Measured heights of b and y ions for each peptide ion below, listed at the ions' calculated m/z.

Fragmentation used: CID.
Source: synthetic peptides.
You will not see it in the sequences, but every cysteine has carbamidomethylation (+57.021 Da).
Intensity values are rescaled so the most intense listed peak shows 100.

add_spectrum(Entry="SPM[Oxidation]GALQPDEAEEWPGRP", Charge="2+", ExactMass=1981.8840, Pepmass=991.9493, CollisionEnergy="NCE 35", peaks=[(329.193, 2, "y3"), (389.149, 3, "b4"), (426.246, 44, "y4"), (460.186, 5, "b5"), (573.270, 14, "b6"), (593.262, 1, "y10++"), (612.325, 17, "y5"), (641.789, 1, "y11++"), (701.329, 34, "b7"), (741.368, 8, "y6"), (762.360, 1, "y13++"), (870.410, 8, "y7"), (899.907, 6, "y16++"), (913.408, 7, "b9"), (934.418, 55, "b17++"), (941.448, 11, "y8"), (948.433, 10, "y17++"), (1042.451, 1, "b10"), (1070.490, 8, "y9"), (1113.488, 1, "b11"), (1185.517, 3, "y10"), (1242.531, 4, "b12"), (1282.570, 100, "y11"), (1371.573, 13, "b13"), (1410.628, 20, "y12"), (1523.713, 9, "y13"), (1557.653, 36, "b14"), (1594.750, 1, "y14"), (1651.771, 3, "y15"), (1798.807, 1, "y16")])

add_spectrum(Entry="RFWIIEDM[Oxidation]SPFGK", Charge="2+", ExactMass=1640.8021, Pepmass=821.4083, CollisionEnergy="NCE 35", peaks=[(304.177, 1, "b2"), (351.203, 3, "y3"), (399.179, 3, "y7++"), (423.237, 1, "b6++"), (448.255, 21, "y4"), (490.256, 4, "b3"), (520.242, 2, "y9++"), (535.287, 5, "y5"), (554.268, 4, "b8++"), (576.784, 5, "y10++"), (597.784, 9, "b9++"), (603.340, 18, "b4"), (646.311, 8, "b10++"), (682.323, 31, "y6"), (716.424, 100, "b5"), (719.845, 5, "b11++"), (743.358, 10, "y12++"), (748.356, 8, "b12++"), (797.350, 28, "y7"), (845.467, 27, "b6"), (926.392, 13, "y8"), (960.494, 58, "b7"), (1039.476, 10, "y9"), (1107.529, 8, "b8"), (1152.561, 4, "y10"), (1194.561, 31, "b9"), (1291.614, 2, "b10"), (1338.640, 3, "y11"), (1438.682, 8, "b11"), (1485.708, 5, "y12"), (1495.704, 5, "b12")])

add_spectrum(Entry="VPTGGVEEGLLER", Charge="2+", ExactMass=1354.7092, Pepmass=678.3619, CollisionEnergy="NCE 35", peaks=[(197.128, 1, "b2"), (298.176, 2, "b3"), (304.162, 3, "y2"), (355.198, 1, "b4"), (412.219, 7, "b5"), (417.246, 6, "y3"), (501.267, 1, "y9++"), (511.287, 6, "b6"), (530.330, 2, "y4"), (580.301, 5, "y11++"), (587.351, 16, "y5"), (628.828, 100, "y12++"), (640.330, 4, "b7"), (716.394, 14, "y6"), (769.373, 4, "b8"), (826.394, 1, "b9"), (845.436, 29, "y7"), (939.478, 2, "b10"), (944.505, 7, "y8"), (1001.526, 11, "y9"), (1052.562, 2, "b11"), (1058.548, 19, "y10"), (1159.595, 22, "y11"), (1181.605, 3, "b12"), (1256.648, 1, "y12")])

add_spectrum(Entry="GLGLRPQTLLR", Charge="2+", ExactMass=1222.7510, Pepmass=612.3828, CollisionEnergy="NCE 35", peaks=[(175.119, 4, "y1"), (228.134, 7, "b3"), (288.203, 2, "y2"), (341.218, 2, "b4"), (364.227, 2, "y6++"), (401.287, 3, "y3"), (412.243, 4, "b8++"), (442.277, 2, "y7++"), (468.785, 12, "b9++"), (497.319, 25, "b5"), (502.335, 5, "y4"), (525.327, 4, "b10++"), (527.330, 6, "y9++"), (583.872, 15, "y10++"), (630.393, 2, "y5"), (722.431, 6, "b7"), (727.446, 100, "y6"), (823.478, 12, "b8"), (883.547, 1, "y7"), (936.562, 27, "b9"), (996.631, 1, "y8"), (1049.647, 49, "b10"), (1053.653, 1, "y9")])